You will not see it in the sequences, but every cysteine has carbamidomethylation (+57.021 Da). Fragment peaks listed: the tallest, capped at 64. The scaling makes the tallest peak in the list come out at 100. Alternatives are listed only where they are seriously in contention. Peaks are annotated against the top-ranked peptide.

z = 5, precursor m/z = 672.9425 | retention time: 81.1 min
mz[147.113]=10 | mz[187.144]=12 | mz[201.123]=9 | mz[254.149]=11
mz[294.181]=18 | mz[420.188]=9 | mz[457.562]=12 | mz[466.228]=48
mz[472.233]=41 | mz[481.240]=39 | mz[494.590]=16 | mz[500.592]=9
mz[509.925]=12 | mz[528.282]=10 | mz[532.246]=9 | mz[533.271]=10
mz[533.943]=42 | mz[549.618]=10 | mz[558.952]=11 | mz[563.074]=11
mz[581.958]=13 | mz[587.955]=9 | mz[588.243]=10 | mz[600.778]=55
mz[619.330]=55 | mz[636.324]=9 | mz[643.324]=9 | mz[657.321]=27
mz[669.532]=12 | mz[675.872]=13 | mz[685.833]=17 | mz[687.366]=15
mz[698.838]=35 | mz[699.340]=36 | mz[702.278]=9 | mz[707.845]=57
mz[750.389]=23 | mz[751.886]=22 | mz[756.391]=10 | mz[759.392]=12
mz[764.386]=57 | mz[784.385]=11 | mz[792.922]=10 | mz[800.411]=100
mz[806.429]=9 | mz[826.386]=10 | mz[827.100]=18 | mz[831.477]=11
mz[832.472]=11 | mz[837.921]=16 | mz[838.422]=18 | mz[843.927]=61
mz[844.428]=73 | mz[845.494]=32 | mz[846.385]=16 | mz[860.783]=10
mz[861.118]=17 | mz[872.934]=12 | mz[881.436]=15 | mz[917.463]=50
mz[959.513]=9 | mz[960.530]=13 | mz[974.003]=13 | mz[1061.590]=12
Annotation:
* 147.11 = y1 +K
* 294.18 = y2 +F
* 528.28 = y4 +YA
* 657.32 = y5 +E
* 756.39 = y6 +V
* 687.37 = y11^2
* 751.89 = y12^2 +E
* 800.41 = y13^2 +P
* 533.94 = y13^3
* 843.93 = y14^2 +S
* 917.46 = y15^2 +F
* 974.00 = y16^2 +I
* 532.25 = b10^2
* 600.78 = b11^2 +H
* 707.85 = b13^2 +IT
* 472.23 = b13^3
* 764.39 = b14^2 +I
* 509.93 = b14^3
* 837.92 = b15^2 +F
* 558.95 = b15^3
* 881.44 = b16^2 +S
* 587.96 = b16^3
* 698.84 = b13-H2O^2
* 699.34 = b13-NH3^2
* 669.53 = prec-NH3^5
* 838.42 = b15^2 13C
* 844.43 = y14^2 13C
Candidates, best first:
1) [Acetyl]-SRGSSAGFDRHITIFSPEGRLYQVEYAFK (prob. 0.90)
Modified residues: acetylation on the N-terminus; Monoisotopic mass: 3359.6687 Da; Intensity explained: 59%; Cleavages seen: 13 of 28; Source protein: Proteasome subunit alpha type-6 (PSMA6, P60900); Location: 2-30; Taxon: Homo sapiens; Measured neutral mass: 3359.676 Da

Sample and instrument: The sample analysed here came from Homo sapiens. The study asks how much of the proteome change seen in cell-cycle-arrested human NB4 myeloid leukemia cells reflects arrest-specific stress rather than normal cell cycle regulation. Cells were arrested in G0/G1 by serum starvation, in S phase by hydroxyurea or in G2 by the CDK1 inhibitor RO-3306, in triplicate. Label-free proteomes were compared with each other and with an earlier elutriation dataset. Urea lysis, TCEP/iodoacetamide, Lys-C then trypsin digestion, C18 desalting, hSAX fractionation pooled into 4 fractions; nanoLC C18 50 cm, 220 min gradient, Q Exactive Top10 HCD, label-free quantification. Recorded for this sample: strain: NB4; material: cells; medium: RPMI-1640; method: label-free nanoLC-MS/MS, Q Exactive, Top10 HCD. The proteins were cleaved with trypsin. Peptides were fragmented with HCD.